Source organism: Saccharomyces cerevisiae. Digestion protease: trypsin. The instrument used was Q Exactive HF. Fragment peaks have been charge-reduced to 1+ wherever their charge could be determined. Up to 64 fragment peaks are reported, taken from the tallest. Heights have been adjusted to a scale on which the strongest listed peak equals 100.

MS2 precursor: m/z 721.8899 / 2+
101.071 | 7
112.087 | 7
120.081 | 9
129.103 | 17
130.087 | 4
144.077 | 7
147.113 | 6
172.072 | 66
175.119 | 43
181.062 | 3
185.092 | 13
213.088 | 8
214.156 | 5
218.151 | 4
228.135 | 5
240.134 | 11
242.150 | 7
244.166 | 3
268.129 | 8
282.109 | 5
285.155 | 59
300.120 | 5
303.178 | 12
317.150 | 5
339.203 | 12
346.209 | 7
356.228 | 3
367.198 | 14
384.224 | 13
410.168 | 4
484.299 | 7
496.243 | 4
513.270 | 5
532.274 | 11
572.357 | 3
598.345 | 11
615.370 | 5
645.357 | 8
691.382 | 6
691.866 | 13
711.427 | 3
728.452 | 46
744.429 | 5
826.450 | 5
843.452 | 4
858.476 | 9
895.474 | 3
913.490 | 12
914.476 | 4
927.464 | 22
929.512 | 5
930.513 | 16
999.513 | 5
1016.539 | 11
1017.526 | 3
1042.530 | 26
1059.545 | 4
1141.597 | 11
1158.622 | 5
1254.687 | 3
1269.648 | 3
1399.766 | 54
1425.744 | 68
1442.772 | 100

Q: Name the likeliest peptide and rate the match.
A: (carb)-QLVESDINGLRR, highly likely

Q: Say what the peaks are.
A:
mz,ion
175.119,y1
615.370,y5
728.452,y6
930.513,y8
1059.545,y9
1158.622,y10
172.072,b1
285.155,b2
384.224,b3
513.270,b4
484.299,y4-NH3
598.345,y5-NH3
711.427,y6-NH3
826.450,y7-NH3
913.490,y8-NH3
1042.530,y9-NH3
1141.597,y10-NH3
1254.687,y11-NH3
268.129,b2-NH3
367.198,b3-NH3
496.243,b4-NH3
144.077,a1
356.228,a3
1442.772,precursor
228.135,IN internal
101.071,immonium Q
112.087,immonium R-NH3

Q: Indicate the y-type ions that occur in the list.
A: y1, y5, y6, y8, y9 and y10.

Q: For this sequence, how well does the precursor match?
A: Calculated m/z 721.8891 implies an error of +1.0 ppm.

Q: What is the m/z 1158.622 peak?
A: The m/z 1158.622 peak is y10, meaning the last 10 residues (VESDINGLRR), charge 1+.